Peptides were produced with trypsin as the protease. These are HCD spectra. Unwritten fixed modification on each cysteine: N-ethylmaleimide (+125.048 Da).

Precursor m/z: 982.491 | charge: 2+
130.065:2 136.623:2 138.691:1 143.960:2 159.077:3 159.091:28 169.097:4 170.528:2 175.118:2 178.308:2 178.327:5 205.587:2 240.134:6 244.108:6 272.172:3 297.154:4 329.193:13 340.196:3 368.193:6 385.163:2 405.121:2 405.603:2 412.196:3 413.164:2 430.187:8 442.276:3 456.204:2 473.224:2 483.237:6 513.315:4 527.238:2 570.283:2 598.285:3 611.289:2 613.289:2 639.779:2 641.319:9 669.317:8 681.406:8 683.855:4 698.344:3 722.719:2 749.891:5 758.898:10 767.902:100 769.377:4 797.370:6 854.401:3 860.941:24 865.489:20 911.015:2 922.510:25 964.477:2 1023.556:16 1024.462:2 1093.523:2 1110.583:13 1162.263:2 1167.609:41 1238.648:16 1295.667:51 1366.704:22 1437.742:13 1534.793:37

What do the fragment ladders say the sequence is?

The neutral mass calculated from the precursor m/z 982.491 and charge 2+ is 1962.967 Da.

In the y series, reading runs from the C-terminus and begins at water plus a proton (19.018):
y1 175.118: +156.100 = R
y2 272.172: +97.054 = P
y3 329.193: +57.021 = G
y4 442.276: +113.083 = L/I
y5 513.315: +71.039 = A
y7 681.406: +168.091 = a gap that fits A + P (order open)
y9 865.489: +184.083 = a gap that fits P + S (order open)
y10 922.510: +57.021 = G
y11 1023.556: +101.046 = T
y12 1110.583: +87.027 = S
y13 1167.609: +57.026 = G
y14 1238.648: +71.039 = A
y15 1295.667: +57.019 = G
y16 1366.704: +71.037 = A
y17 1437.742: +71.038 = A
y18 1534.793: +97.051 = P
Step from the last y ion to MH+: 429.18 = a gap (residues unknown)

b ions: N-terminus first, starting mass one proton (1.007):
b2 244.108: +243.101 = a gap that fits D + Q, or E + N, or G + W (order open)
b3 430.187: +186.079 = W
b4 527.238: +97.051 = P
b6 669.317: +142.079 = perhaps A + A
b 797.370: +128.053 = a gap that fits Q, or A + G (order open)
b 854.401: +57.031 = G

Result: <gap 243.101>WPAAGAGSTG<gap 184.083><gap 168.091>ALGPR, incomplete where a mass is shown. Each L may be isoleucine.

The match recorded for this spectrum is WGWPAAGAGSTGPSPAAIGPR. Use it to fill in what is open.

Gap 243.101 -> WG (243.101)
Gap 184.083 -> PS (184.085)
Gap 168.091 -> PA (168.090)
The whole peptide comes to 1962.970 Da, against 1962.967 measured.

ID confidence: 0.99
Fragment assignments:
  159.077 int TG
  159.091 imm W
  169.097 int PA
  175.118 y1
  240.134 int PAA
  244.108 b2
  272.172 y2
  297.154 int PAAG
  329.193 y3
  368.193 int PAAGA
  412.196 int GWPA
  430.187 b3
  442.276 y4
  513.315 y5
  527.238 b4
  641.319 a6
  669.317 b6
  681.406 y7
  683.855 y16++
  758.898 y18-H2O++
  767.902 y18++
  769.377 a8
  797.370 b8
  854.401 b9
  860.941 y19++
  865.489 y9
  922.510 y10
  1023.556 y11
  1024.462 b11-H2O
  1110.583 y12
  1167.609 y13
  1238.648 y14
  1295.667 y15
  1366.704 y16
  1437.742 y17
  1534.793 y18